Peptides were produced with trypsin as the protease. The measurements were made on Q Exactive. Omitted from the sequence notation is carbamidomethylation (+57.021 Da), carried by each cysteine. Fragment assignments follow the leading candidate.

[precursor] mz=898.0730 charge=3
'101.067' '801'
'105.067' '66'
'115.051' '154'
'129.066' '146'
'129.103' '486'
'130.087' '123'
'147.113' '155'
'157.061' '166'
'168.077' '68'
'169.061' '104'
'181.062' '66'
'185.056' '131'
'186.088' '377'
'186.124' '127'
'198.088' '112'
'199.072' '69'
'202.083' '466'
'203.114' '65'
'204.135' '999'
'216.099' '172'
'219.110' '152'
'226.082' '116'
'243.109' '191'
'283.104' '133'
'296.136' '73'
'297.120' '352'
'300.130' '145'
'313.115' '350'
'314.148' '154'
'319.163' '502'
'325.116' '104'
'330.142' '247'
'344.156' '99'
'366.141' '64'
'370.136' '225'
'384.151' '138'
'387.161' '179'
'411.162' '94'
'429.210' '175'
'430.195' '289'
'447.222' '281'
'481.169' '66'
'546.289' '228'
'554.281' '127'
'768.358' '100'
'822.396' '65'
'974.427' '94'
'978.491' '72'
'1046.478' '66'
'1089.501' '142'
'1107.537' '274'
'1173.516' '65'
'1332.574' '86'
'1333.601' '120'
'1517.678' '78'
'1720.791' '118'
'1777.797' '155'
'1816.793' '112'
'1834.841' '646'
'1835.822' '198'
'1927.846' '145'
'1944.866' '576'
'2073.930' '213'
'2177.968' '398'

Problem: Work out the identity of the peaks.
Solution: 115.051 [int(GG)], 129.103 [y1-H2O], 130.087 [y1-NH3], 147.113 [y1], 185.056 [b2-NH3], 186.088 [int(QG)], 186.124 [y2-H2O], 198.088 [int(QS-H2O)], 202.083 [b2], 204.135 [y2], 216.099 [int(QS)], 243.109 [int(NQ)], 300.130 [int(NQG)], 313.115 [b3-NH3], 314.148 [int(QGQ)], 319.163 [y3], 330.142 [b3], 344.156 [int(QSQ)], 370.136 [b4-NH3], 387.161 [b4], 429.210 [y4-H2O], 430.195 [y4-NH3], 447.222 [y4], 546.289 [y5], 554.281 [y9(2+)], 768.358 [y13(2+)], 822.396 [y7], 978.491 [y8], 1089.501 [y20(2+)], 1107.537 [y9], 1173.516 [y22-NH3(2+)], 1333.601 [y11-NH3], 1517.678 [y13-H2O], 1720.791 [y15], 1777.797 [y16], 1816.793 [y17-H2O], 1834.841 [y17], 1944.866 [y18-H2O], 2073.930 [y19-NH3], 2177.968 [y20]

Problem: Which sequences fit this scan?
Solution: SNQGQSQQGGGQGQQDERFEVQDGK
Posterior probability: 0.99

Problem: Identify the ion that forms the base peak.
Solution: The peak at m/z 204.135 comes from y2, that is, the last 2 residues (GK), charge 1+.

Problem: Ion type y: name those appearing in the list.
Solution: y1, y2, y3, y4, y5, y7, y8, y9, y13, y15, y16, y17 and y20.

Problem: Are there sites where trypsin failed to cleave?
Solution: The peptide has 1, after R18.

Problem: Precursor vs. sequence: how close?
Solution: m/z (calc) = 898.0696; error = +3.8 ppm.